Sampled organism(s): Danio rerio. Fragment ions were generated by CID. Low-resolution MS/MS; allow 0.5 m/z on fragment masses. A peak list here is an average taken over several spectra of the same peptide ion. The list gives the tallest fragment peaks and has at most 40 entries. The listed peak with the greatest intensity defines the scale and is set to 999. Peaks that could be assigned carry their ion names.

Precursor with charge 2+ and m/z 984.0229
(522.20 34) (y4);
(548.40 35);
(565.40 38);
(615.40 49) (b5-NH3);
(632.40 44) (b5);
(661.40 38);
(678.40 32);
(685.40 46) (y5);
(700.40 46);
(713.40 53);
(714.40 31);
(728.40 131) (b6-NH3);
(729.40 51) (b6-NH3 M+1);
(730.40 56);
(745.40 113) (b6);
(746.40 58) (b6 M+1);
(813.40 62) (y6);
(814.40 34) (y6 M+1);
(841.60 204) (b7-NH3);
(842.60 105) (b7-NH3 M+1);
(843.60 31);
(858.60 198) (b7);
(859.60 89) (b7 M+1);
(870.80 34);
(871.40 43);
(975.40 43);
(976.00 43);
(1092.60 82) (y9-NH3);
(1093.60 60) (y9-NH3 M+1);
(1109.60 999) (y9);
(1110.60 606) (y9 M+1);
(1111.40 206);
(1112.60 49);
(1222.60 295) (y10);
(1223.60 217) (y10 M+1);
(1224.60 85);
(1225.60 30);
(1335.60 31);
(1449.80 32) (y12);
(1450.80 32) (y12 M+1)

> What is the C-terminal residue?
Lysine (K).

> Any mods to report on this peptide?
Modifications to report: none.

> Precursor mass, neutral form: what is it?
Applying (m/z − 1.00728) × 2 yields 1966.031 Da.

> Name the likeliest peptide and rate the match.
ILYQNIIPAQQYNFNK (0.99)

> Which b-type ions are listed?
b5, b6 and b7.

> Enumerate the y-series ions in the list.
y4, y5, y6, y9, y10 and y12.